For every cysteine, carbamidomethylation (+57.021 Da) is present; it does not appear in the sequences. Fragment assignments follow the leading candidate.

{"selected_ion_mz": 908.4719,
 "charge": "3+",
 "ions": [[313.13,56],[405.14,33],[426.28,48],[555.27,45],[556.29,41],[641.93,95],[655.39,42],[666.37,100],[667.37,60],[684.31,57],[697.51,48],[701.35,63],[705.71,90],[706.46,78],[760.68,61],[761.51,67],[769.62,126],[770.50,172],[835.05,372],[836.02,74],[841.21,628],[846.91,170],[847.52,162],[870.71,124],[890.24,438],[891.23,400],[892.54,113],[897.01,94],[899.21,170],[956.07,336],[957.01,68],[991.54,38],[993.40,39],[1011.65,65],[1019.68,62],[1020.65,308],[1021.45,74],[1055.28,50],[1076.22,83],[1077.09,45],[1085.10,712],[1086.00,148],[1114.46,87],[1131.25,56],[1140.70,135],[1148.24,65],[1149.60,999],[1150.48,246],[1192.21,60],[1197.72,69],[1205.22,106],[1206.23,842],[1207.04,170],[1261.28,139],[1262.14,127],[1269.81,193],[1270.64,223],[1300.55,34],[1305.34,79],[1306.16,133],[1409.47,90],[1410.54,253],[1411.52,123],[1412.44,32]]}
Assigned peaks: y5 (655.39) | y11 2+ (641.93) | y12 2+ (705.71) | y13 2+ (770.50) | y14 2+ (835.05) | y16 2+ (956.07) | y17 2+ (1020.65) | y18 2+ (1085.10) | y20 2+ (1206.23) | y21 2+ (1270.64) | y21 3+ (847.52) | y22 2+ (1306.16) | b3 (313.13) | b5 (555.27) | b6 (684.31) | y17-H2O 2+ (1011.65) | y18-H2O 2+ (1076.22) | y21-H2O 2+ (1261.28) | b6-H2O (666.37) | b20-H2O 2+ or y19-H2O 2+ (1140.70) | y19 2+ or b20 2+ (1149.60)
Best match: IAQLEEELEEEQGNTELINDR(+6)LK(+4), 0.99
Modified residues: a heavy SILAC label on R21 and a SILAC label on K23 | Formula: C108[13C]6H185[2H]4N31O45 | Precursor error: +1.2 ppm | Bond coverage: 11 of 22 | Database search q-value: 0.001 | Species: Homo sapiens

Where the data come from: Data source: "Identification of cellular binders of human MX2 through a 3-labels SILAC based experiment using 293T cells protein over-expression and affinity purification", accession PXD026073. The sample was taken from Homo sapiens. Sample details: strain: 293T; material: cell lysate; extract: streptavidin affinity purification. The digesting enzyme was trypsin. The mass spectrometer was LTQ Orbitrap Velos. Fragment tolerance: 0.5 m/z.